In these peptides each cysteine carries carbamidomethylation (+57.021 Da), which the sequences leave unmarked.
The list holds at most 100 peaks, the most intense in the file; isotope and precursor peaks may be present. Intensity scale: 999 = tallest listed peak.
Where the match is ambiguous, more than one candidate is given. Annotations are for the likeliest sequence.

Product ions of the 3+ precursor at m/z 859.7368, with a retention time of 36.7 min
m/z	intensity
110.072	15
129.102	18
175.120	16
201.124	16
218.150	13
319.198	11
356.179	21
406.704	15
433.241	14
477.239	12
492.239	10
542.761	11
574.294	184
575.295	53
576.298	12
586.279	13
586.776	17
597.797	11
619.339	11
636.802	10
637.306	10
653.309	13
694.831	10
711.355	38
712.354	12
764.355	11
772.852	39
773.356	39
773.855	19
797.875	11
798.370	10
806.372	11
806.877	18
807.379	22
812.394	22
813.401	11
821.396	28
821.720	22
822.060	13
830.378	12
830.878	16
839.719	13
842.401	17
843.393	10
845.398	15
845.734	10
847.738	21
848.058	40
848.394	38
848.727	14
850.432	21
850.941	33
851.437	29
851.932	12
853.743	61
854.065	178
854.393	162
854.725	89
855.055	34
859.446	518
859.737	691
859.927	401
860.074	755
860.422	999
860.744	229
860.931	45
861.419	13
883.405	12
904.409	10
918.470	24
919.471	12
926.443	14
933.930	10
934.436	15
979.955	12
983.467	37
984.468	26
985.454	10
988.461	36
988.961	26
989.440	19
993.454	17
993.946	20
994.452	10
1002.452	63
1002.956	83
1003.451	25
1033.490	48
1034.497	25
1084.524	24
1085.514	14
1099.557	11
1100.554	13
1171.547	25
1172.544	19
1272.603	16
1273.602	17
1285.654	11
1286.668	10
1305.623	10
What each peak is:
y1 +R	175.120
y4 +SNT	477.239
y5 +P	574.294
y6 +H	711.355
y6^2	356.179
y7 +T	812.394
y7^2	406.704
y8 +N	926.443
y9 +G	983.467
y9^2	492.239
y10 +T	1084.524
y10^2	542.761
y11 +S	1171.547
y11^2	586.279
y12 +T	1272.603
y12^2	636.802
y15^2 +GSQ	772.852
y16^2 +N[Deamidated]	830.378
y22^3	821.396
b7	918.470
b8 +N[Deamidated]	1033.490
b11 +GSQ	1305.623
b11^2	653.309
b14^2 +TST	797.875
b16^2 +GN	883.405
b17^2 +T	933.930
b18^2 +H	1002.452
y15-NH3^2	764.355
b12-H2O^2	694.831
b18-H2O^2	993.454
b20-H2O^2	1085.514
a2	201.124
prec-H2O^3	853.743
prec-NH3^3	854.065
prec^3	859.737
immonium H	110.072
y5 iso1	575.295
y5 iso2	576.298
y11^2 iso1	586.776
y12^2 iso1	637.306
y6 iso1	712.354
y15^2 iso1	773.356
y15^2 iso2	773.855
b14^2 iso1	798.370
y7 iso1	813.401
y16^2 iso1	830.878
prec-NH3^3 iso1	854.393
prec-NH3^3 iso2	854.725
prec-NH3^3 iso3	855.055
prec^3 iso1	860.074
b7 iso1	919.471
b17^2 iso1	934.436
y9 iso1	984.468
b18^2 iso1	1002.956
b18^2 iso2	1003.451
b8 iso1	1034.497
y11 iso1	1172.544
y12 iso1	1273.602
Possible identities: {"DIKREEFN[Deamidated]GSQTSTGNTHPSNTR": 0.99}
Modifications: deamidation on N8; Precursor error: +1.3 ppm; Share of listed intensity explained: 53%; Bonds covered: 13 of 22; Order not shown by the fragments: I2-F7, G9-Q11, S20-T22

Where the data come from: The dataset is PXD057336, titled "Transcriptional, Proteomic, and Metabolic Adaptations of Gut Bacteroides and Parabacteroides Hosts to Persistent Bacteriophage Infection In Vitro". Peptides were generated by digestion with trypsin. Precursors were fragmented using HCD; instrument: Orbitrap Exploris 480.